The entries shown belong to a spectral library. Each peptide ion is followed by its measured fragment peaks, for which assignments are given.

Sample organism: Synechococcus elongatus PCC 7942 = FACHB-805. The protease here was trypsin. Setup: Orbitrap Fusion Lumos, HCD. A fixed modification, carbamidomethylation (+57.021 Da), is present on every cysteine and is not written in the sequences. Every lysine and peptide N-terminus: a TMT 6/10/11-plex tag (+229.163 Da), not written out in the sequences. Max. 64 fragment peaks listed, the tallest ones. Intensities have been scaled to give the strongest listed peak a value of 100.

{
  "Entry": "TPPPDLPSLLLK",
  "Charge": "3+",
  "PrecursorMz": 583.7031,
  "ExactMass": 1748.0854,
  "Mz": [1035.578, 1034.569, 1016.562, 1013.564, 1011.611, 1010.582, 1009.596, 1008.597, 899.613, 881.603, 850.488, 822.494, 812.545, 802.560, 797.478, 737.404, 715.529, 652.427, 602.445, 534.810, 520.277, 515.306, 492.282, 489.360, 474.274, 471.314, 450.309, 428.272, 425.748, 423.225, 411.261, 407.193, 400.277, 384.245, 383.265, 376.276, 369.205, 343.255, 331.218, 313.208, 310.140, 303.224, 301.208, 298.177, 287.193, 280.166, 270.181, 263.166, 252.171, 230.171, 214.639, 213.088, 201.124, 200.642, 199.181, 195.113, 185.092, 183.149, 176.160, 175.120, 167.082, 157.097, 136.076, 120.081],
  "height": [4, 3, 8, 4, 3, 5, 8, 4, 17, 3, 55, 4, 6, 25, 3, 87, 16, 4, 60, 12, 20, 4, 9, 100, 3, 12, 5, 7, 7, 5, 7, 38, 3, 11, 3, 81, 8, 3, 41, 3, 10, 5, 4, 17, 4, 23, 4, 11, 4, 38, 5, 4, 3, 27, 6, 4, 29, 3, 4, 3, 34, 17, 5, 9],
  "ann": ["b8 isotope", "b8", "b8-H2O", "", "", "", "", "", "y6", "y6-H2O", "b6", "a6", "", "y5", "", "b5", "y4", "", "y3", "", "int. PPPDL", "", "", "y2", "", "", "y6²⁺", "b2", "", "int. PPDL", "int. LPSL", "int. PPPD", "a2", "", "", "y1", "", "", "b1", "", "int. PPD", "a1", "", "int. LPS", "", "int. LPS-H2O", "", "", "", "intact tag", "", "int. PD", "int. SL", "", "", "int. PP", "int. PS", "", "", "", "int. PS-H2O", "int. PS-CO", "", ""]
}
Certainty: high

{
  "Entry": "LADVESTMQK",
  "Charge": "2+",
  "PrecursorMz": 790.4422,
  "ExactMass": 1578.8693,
  "Mz": [1423.749, 1422.744, 1420.727, 1419.724, 1405.731, 1350.709, 1348.688, 1277.650, 1237.630, 1222.616, 1204.606, 1166.593, 1076.550, 1051.566, 984.557, 952.496, 945.510, 927.497, 913.520, 906.480, 844.463, 823.455, 800.434, 781.935, 781.439, 780.922, 768.433, 757.430, 736.422, 729.436, 727.382, 678.366, 672.377, 644.344, 635.375, 628.387, 561.280, 543.334, 529.319, 515.304, 504.335, 430.250, 414.292, 402.255, 376.276, 343.255, 330.271, 315.260, 301.208, 273.213, 230.171, 229.167, 188.160, 186.153, 176.160, 175.157, 175.119, 173.150, 158.092, 136.076, 120.081, 116.071, 112.087, 110.071],
  "height": [48, 39, 14, 3, 7, 8, 3, 3, 17, 5, 7, 10, 5, 15, 4, 11, 8, 4, 5, 4, 10, 17, 8, 9, 8, 4, 5, 15, 8, 3, 3, 4, 4, 5, 10, 10, 4, 4, 48, 4, 14, 10, 14, 3, 22, 30, 3, 22, 6, 5, 100, 3, 5, 4, 7, 4, 17, 6, 5, 8, 4, 3, 3, 7],
  "ann": ["", "", "", "", "", "", "", "", "y9", "", "b9", "y8", "b8", "y7", "", "y6", "b7", "b7-H2O", "", "", "b6", "y5", "", "parent-NH3²⁺", "parent-H2O²⁺", "", "", "b5", "y4", "a5", "", "", "", "", "y3", "b4", "", "", "b3", "", "y2", "", "b2", "", "y1", "b1", "", "a1", "", "", "intact tag", "", "", "", "", "", "", "", "", "", "", "", "", ""]
}
Certainty: high

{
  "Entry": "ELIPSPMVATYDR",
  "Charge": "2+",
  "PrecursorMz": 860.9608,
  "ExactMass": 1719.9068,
  "Mz": [1565.795, 1564.790, 1563.786, 1561.791, 1548.766, 1546.783, 1491.750, 1388.710, 1387.708, 1362.708, 1249.625, 1236.647, 1136.540, 1119.518, 1118.535, 1096.629, 1092.513, 1039.484, 997.559, 952.457, 935.427, 851.958, 838.947, 837.949, 796.429, 769.466, 751.454, 724.361, 625.292, 585.381, 584.377, 583.293, 557.386, 554.256, 512.254, 472.297, 471.314, 471.294, 447.232, 444.302, 436.182, 424.757, 416.259, 413.186, 399.206, 377.697, 359.213, 358.210, 331.218, 328.169, 303.223, 290.147, 273.120, 230.170, 229.101, 175.156, 175.119, 173.150, 158.092, 136.076, 120.081, 116.071, 112.087, 110.071],
  "height": [30, 27, 17, 4, 4, 5, 5, 6, 3, 16, 15, 3, 100, 4, 3, 3, 3, 7, 7, 10, 3, 4, 3, 2, 4, 11, 4, 3, 3, 56, 4, 3, 15, 3, 3, 75, 3, 4, 5, 19, 3, 3, 3, 7, 3, 2, 50, 5, 19, 5, 2, 2, 5, 32, 4, 2, 40, 2, 3, 9, 5, 4, 4, 5],
  "ann": ["", "", "", "", "", "", "", "", "", "y12", "y11", "", "y10", "y10-NH3", "y10-H2O", "b8", "", "y9", "b7", "y8", "y8-NH3", "parent-H2O²⁺", "", "", "", "b5", "b5-H2O", "y6", "y5", "b3", "", "int. PSPMVA", "a3", "y4", "int. PSPMV", "b2", "", "", "", "a2", "y3-NH3", "", "", "int. PSPM", "int. PMVA", "", "b1", "", "a1", "int. PMV", "", "y2", "y2-NH3", "intact tag", "int. PM", "", "y1", "", "y1-NH3", "imm Y", "", "", "imm R-NH3", ""]
}
Certainty: high

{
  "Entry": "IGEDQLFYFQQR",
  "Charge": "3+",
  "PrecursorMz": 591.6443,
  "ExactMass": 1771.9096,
  "Mz": [1032.559, 1001.523, 888.438, 885.490, 871.412, 868.467, 857.495, 840.469, 774.402, 772.406, 771.403, 757.468, 754.394, 744.412, 741.370, 724.343, 661.374, 644.347, 643.344, 626.337, 578.306, 572.362, 561.279, 555.409, 545.343, 544.253, 529.320, 501.324, 446.273, 442.324, 439.199, 431.237, 414.211, 400.277, 397.184, 396.200, 380.157, 343.255, 322.677, 315.260, 311.140, 303.178, 286.152, 283.145, 276.135, 269.125, 268.141, 261.160, 257.125, 244.094, 240.099, 233.166, 230.171, 226.083, 197.129, 187.072, 175.119, 165.103, 158.093, 136.076, 133.061, 120.081, 116.071, 112.087],
  "height": [3, 6, 39, 19, 2, 2, 8, 3, 4, 60, 3, 5, 2, 15, 55, 3, 23, 61, 2, 3, 40, 3, 4, 2, 2, 2, 26, 5, 2, 2, 2, 15, 6, 11, 4, 4, 4, 15, 3, 5, 9, 8, 9, 17, 5, 3, 3, 2, 2, 4, 3, 3, 9, 2, 3, 2, 18, 3, 5, 39, 5, 100, 3, 2],
  "ann": ["b7", "y7", "y6", "b6", "y6-NH3", "b6-NH3", "a6", "", "", "b5", "", "", "b5-H2O", "a5", "y5", "y5-NH3", "", "b4", "", "b4-H2O", "y4", "", "y4-NH3", "", "", "", "b3", "a3", "", "", "int. YFQ", "y3", "y3-NH3", "b2", "", "", "", "b1", "", "a1", "int. FY", "y2", "y2-NH3", "int. FY-CO", "int. FQ", "", "", "int. LF", "int. QQ", "int. DQ", "", "int. LF-CO", "intact tag", "", "", "int. GE", "y1", "", "y1-NH3", "imm Y", "", "imm F", "", "imm R-NH3"]
}
Certainty: high

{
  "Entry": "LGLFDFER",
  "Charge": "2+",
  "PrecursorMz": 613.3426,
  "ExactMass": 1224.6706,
  "Mz": [1069.553, 1068.550, 1067.550, 1053.534, 1051.558, 1050.526, 1023.572, 996.515, 922.525, 894.526, 883.431, 866.405, 826.411, 775.455, 774.452, 713.325, 703.470, 677.454, 660.428, 632.433, 604.339, 566.258, 549.230, 513.360, 485.365, 451.230, 434.203, 433.208, 416.193, 400.276, 392.145, 376.186, 343.255, 315.259, 304.162, 287.135, 277.119, 269.125, 263.103, 252.098, 249.123, 235.108, 230.170, 229.166, 227.103, 226.119, 188.160, 186.153, 176.160, 175.156, 175.119, 173.150, 172.072, 171.113, 158.092, 154.061, 143.118, 120.081, 118.950, 118.839, 118.727, 116.071, 115.087, 112.087],
  "height": [79, 68, 6, 6, 11, 4, 5, 17, 13, 6, 37, 3, 3, 95, 5, 7, 8, 3, 15, 5, 3, 6, 4, 40, 12, 91, 10, 5, 6, 20, 3, 3, 22, 22, 7, 15, 9, 11, 12, 3, 6, 7, 82, 2, 3, 3, 7, 4, 5, 3, 100, 5, 3, 3, 15, 3, 3, 79, 3, 3, 3, 12, 5, 9],
  "ann": ["", "", "", "", "b7", "", "a7", "", "b6", "a6", "y7", "y7-NH3", "y6", "b5", "", "y5", "", "", "b4", "a4", "parent-H2O²⁺", "y4", "y4-NH3", "b3", "a3", "y3", "y3-NH3", "int. GLFD", "", "b2", "int. DFE", "int. LFD", "b1", "a1", "y2", "y2-NH3", "int. FE", "", "int. FD", "", "int. FE-CO", "int. FD-CO", "intact tag", "", "", "", "", "", "", "", "y1", "", "", "int. GL", "y1-NH3", "", "int. GL-CO", "imm F", "", "", "", "", "", "imm R-NH3"]
}
Certainty: high

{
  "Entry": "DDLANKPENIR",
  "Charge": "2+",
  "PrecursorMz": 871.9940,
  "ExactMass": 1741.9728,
  "Mz": [1586.855, 1585.852, 1584.840, 1568.834, 1513.819, 1496.798, 1455.790, 1398.789, 1381.763, 1341.746, 1283.764, 1243.676, 1170.680, 1127.641, 1115.646, 1099.639, 1087.652, 1082.617, 985.601, 959.523, 863.482, 862.986, 854.970, 854.481, 850.985, 842.478, 841.979, 793.936, 793.432, 784.929, 775.414, 771.446, 770.941, 758.388, 728.395, 699.899, 671.375, 644.345, 642.385, 628.342, 585.845, 573.309, 558.326, 550.326, 545.312, 493.304, 460.224, 402.246, 388.239, 385.220, 363.209, 345.198, 288.203, 273.213, 248.181, 230.171, 188.160, 176.316, 176.160, 175.156, 175.119, 158.136, 157.133, 156.123],
  "height": [97, 66, 4, 17, 11, 3, 5, 16, 3, 4, 24, 4, 14, 5, 14, 9, 5, 5, 8, 5, 100, 21, 8, 4, 7, 17, 11, 14, 7, 10, 4, 4, 4, 9, 9, 28, 7, 12, 32, 29, 5, 16, 7, 3, 4, 4, 53, 21, 7, 7, 4, 19, 7, 6, 4, 40, 5, 4, 5, 4, 38, 13, 11, 6],
  "ann": ["", "", "", "", "", "", "b9", "y10", "y10-NH3", "b8", "y9", "", "y8", "", "b6", "y7", "a6", "y7-NH3", "y6", "", "parent-NH3²⁺", "parent-H2O²⁺", "", "", "", "", "", "", "", "", "", "", "", "b5", "b9²⁺", "y10²⁺", "b8²⁺", "b4", "y9²⁺", "y5", "y8²⁺", "b3", "b6²⁺", "y7²⁺", "a3", "y6²⁺", "b2", "y3", "", "y3-NH3", "", "b1", "y2", "", "", "intact tag", "", "", "", "", "y1", "", "", ""]
}
Certainty: high